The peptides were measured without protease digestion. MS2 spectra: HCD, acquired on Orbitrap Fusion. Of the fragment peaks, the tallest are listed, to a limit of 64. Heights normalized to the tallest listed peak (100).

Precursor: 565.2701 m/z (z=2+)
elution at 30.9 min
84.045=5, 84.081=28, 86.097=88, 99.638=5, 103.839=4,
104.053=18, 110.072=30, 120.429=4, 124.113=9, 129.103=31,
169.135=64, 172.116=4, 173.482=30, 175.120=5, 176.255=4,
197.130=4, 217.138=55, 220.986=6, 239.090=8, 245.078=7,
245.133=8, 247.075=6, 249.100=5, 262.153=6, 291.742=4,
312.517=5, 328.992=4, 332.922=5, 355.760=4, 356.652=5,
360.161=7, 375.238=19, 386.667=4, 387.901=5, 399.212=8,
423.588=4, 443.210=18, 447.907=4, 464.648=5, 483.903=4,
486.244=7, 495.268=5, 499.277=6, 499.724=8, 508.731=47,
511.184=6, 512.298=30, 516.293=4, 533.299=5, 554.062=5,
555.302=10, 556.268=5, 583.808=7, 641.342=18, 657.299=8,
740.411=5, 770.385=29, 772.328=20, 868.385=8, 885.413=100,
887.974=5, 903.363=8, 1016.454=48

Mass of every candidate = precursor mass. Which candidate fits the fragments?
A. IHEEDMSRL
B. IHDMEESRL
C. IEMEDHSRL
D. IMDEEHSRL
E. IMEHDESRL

Chosen: D (IMDEEHSRL).

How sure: firm, 99%
Identified fragments:
| m/z | ion |
|---|---|
| 84.045 | immonium E-H2O |
| 86.097 | immonium L/I |
| 104.053 | immonium M |
| 110.072 | immonium H |
| 217.138 | a2 |
| 245.078 | DE internal |
| 245.133 | b2 |
| 247.075 | MD internal |
| 360.161 | b3 |
| 375.238 | y3 |
| 443.210 | y7²⁺ |
| 495.268 | y4-NH3 |
| 499.724 | b8²⁺ |
| 508.731 | y8²⁺ |
| 511.184 | DEEH internal |
| 512.298 | y4 |
| 556.268 | p-H2O²⁺ |
| 641.342 | y5 |
| 770.385 | y6 |
| 868.385 | y7-NH3 |
| 885.413 | y7 |
| 1016.454 | y8 |